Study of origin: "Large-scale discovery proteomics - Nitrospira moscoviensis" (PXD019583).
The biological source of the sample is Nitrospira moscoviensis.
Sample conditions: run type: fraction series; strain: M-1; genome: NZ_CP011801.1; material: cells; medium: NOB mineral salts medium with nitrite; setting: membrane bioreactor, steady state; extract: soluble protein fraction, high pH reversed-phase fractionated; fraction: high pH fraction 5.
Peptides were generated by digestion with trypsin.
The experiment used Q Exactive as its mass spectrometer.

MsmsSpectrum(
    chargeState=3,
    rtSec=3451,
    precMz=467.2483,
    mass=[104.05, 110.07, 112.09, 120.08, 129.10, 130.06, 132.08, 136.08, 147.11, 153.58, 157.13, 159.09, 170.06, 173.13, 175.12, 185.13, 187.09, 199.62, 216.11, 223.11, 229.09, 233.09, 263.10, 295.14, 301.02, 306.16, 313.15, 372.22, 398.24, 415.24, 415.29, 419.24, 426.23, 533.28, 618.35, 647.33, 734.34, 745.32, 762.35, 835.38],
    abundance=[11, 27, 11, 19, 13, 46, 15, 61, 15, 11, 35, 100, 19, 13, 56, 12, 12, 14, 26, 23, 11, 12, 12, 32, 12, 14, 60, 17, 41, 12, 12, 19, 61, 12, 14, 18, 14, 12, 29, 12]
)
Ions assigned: 175.12 -> y_1 +R | 306.16 -> y_2 +M | 153.58 -> y_2^2+ | 419.24 -> y_3 +L | 533.28 -> y_4 +N | 647.33 -> y_5 +N | 762.35 -> y_6 +D | 313.15 -> b_3 +PTN | 426.23 -> b_4 +I | 745.32 -> y_6-17 | 295.14 -> b_3-18 | 398.24 -> a_4 | 104.05 -> imm. M | 112.09 -> imm. R-17
Rank 1: PTNIVIDNNLMR, probability 99%
Modified residues: none
Chemical formula: C59H102N18O19S
Mass error: -4.2 ppm
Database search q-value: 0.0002